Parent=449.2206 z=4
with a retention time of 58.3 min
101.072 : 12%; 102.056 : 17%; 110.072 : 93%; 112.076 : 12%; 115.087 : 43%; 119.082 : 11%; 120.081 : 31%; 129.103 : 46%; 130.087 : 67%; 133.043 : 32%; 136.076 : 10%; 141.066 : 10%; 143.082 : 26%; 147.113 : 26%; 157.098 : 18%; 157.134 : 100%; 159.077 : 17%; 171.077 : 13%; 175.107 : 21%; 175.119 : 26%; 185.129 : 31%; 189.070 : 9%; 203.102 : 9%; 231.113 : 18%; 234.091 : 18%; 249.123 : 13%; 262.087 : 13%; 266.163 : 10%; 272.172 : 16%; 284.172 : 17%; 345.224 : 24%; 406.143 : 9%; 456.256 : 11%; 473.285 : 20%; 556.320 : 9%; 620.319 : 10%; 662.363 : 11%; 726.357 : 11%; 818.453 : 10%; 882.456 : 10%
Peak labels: [(157.134, "a2"), (110.072, "Imm-H"), (130.087, "y1-17"), (129.103, "y1-18"), (133.043, "Imm-C(cam)"), (185.129, "b2"), (147.113, "y1"), (102.056, "Imm-E"), (284.172, "y2"), (266.163, "y2-18")]
Ranking: {"AIAADGTC[Carbamidomethyl]TGEHGVGLHK": "tentative, 60%"}
Neutral mass: 1792.853 Da

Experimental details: The sample is from Bordetella bronchiseptica. Recorded for this sample: material: cells; medium: Stainer-Scholte medium. Proteins were digested with trypsin. Analysis was carried out on Q Exactive.